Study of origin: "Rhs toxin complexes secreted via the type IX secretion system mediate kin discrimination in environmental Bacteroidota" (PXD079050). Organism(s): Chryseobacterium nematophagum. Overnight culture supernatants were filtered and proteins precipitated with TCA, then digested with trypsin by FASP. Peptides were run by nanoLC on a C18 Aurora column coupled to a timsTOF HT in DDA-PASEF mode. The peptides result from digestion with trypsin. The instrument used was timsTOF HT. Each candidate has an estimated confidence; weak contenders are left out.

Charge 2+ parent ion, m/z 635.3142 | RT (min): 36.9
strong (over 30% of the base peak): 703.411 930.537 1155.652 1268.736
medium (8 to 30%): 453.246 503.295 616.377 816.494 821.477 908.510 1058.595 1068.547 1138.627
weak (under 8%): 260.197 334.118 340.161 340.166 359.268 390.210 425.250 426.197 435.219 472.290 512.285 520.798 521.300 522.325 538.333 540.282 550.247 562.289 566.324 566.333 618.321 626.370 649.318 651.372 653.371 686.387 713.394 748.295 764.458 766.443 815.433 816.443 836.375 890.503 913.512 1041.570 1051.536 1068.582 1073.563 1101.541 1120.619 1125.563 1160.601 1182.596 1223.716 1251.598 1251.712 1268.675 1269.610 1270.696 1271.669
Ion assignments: 260.197: y2; 359.268: y3; 522.325: y4; 651.372: y5; 748.295: b8; 764.458: y6; 821.477: y7; 890.503: y8-H2O; 908.510: y8; 1068.547: y9; 1125.563: y10; 1269.610: precursor
Match: SGGC[+57.0215]SGLEYVLK
Assignment confidence: 90%
PTMs: carbamidomethylation on C4
Elemental formula: C54H88N14O19S
Theoretical neutral mass: 1268.6071 Da
Precursor error: +5.3 ppm
Bonds covered: 9 of 11
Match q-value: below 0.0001
From protein: Iron-sulfur cluster assembly accessory protein (D1631_02690, A0A3M7LFD5)
Neutral mass: 1268.614 Da
Order not fixed by the main ion series: S1-G2, L11-K12
Looks chimeric with: IPQNISIITNR (2+, m/z 634.87): 390.210: y3; 453.246: b4; 503.295: y4; 566.333: b5; 616.377: y5; 703.411: y6; 766.443: b7; 816.494: y7; 930.537: y8; 1058.595: y9; 1155.652: y10